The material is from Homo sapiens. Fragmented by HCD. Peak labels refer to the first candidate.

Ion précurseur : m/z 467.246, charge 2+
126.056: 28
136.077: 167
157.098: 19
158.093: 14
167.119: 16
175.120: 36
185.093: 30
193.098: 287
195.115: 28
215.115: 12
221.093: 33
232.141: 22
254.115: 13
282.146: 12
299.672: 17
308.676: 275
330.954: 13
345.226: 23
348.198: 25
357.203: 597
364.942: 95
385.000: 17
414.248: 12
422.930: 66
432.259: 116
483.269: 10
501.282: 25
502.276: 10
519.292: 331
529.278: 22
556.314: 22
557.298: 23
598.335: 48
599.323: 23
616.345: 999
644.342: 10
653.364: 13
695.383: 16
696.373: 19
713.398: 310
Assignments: 616.345 (y(6)), 357.203 (y(7)^2), 519.292 (y(5)), 713.398 (y(7)), 193.098 (a(2)), 308.676 (y(6)^2), 136.077 (immonium Y), 432.259 (y(4)), 598.335 (y(6)-H2O), 175.120 (y(1)), 221.093 (b(2)), 185.093 (int(PS)), 195.115 (int(PP)), 348.198 (y(7)-H2O^2), 501.282 (y(5)-H2O), 345.226 (y(3)), 599.323 (y(6)-NH3), 232.141 (y(2)), 696.373 (y(7)-NH3), 157.098 (int(PS-CO)), 299.672 (y(6)-H2O^2), 167.119 (int(PP-CO)), 695.383 (y(7)-H2O), 158.093 (y(1)-NH3), 215.115 (y(2)-NH3), 414.248 (y(4)-H2O), 282.146 (int(PPS))
Proposed sequence: GYPPSSLGR
Chance of being right: 0.99
Other possibilities: none in contention
Modifications: none; Formula: C41H64N12O13; Matched intensity: 91%; From protein: YTH domain-containing family protein 3 (YTHDF3, Q7Z739); Protein positions: 156-164; Species: Homo sapiens